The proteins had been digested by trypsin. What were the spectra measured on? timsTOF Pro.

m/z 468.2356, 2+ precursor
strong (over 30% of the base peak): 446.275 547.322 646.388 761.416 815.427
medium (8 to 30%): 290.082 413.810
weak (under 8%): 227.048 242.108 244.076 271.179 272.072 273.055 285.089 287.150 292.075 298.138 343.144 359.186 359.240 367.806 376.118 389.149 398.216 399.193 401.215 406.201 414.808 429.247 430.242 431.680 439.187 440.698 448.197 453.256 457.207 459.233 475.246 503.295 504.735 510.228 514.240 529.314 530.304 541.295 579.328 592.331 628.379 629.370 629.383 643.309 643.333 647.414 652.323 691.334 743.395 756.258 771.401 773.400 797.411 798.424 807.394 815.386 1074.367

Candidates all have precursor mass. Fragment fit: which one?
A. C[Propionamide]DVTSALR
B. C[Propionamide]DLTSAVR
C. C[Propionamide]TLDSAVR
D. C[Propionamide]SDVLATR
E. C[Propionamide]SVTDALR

A, which is C[Propionamide]DVTSALR.

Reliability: 0.99
Ion assignments:
- y3, 359.240
- y4, 446.275
- y5, 547.322
- y6, 646.388
- y7, 761.416
- b2, 290.082
- b3, 389.149
- y2-NH3, 271.179
- y4-NH3, 429.247
- y5-H2O, 529.314
- y6-H2O, 628.379
- y6-NH3, 629.370
- y7-H2O, 743.395
- b2-H2O, 272.072
- p-H2O++, 459.233